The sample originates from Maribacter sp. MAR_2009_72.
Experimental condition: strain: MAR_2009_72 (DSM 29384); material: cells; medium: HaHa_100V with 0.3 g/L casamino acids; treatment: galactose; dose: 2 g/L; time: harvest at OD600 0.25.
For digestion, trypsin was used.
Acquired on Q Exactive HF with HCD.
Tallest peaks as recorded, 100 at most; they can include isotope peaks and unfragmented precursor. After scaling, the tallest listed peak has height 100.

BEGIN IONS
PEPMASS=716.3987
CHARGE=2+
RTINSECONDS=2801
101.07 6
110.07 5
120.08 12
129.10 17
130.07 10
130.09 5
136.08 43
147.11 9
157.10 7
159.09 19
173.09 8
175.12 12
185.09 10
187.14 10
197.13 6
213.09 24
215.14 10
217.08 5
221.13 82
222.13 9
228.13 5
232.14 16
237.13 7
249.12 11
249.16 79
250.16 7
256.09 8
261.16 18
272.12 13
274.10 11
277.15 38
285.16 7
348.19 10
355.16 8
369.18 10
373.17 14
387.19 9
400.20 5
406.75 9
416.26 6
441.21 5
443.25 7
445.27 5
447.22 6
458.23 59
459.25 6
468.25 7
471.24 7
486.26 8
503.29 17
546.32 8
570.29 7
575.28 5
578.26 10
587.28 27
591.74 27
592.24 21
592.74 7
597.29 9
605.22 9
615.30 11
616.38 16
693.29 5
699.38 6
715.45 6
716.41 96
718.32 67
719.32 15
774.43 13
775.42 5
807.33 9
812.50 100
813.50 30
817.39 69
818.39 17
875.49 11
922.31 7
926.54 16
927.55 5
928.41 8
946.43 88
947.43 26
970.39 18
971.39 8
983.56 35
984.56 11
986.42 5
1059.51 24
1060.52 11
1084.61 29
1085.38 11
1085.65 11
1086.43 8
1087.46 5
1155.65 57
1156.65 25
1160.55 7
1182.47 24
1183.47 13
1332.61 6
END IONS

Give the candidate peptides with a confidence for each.
YIATGNPVLSGAIR
P(correct): 0.99

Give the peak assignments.
812.50 (y8); 249.16 (a2); 1155.65 (y12); 136.08 (imm. Y); 277.15 (b2); 983.56 (y10); 813.50 (y8 M+1); 1084.61 (y11); 1156.65 (y12 M+1); 503.29 (y5); 926.54 (y9); 616.38 (y6); 175.12 (y1); 984.56 (y10 M+1); 348.19 (b3); 406.75 (y8^2+); 250.16 (a2 M+1); 416.26 (y4); 927.55 (y9 M+1)

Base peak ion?
The ion observed at m/z 812.50 is y8. It represents the last 8 residues (PVLSGAIR), charge 1+.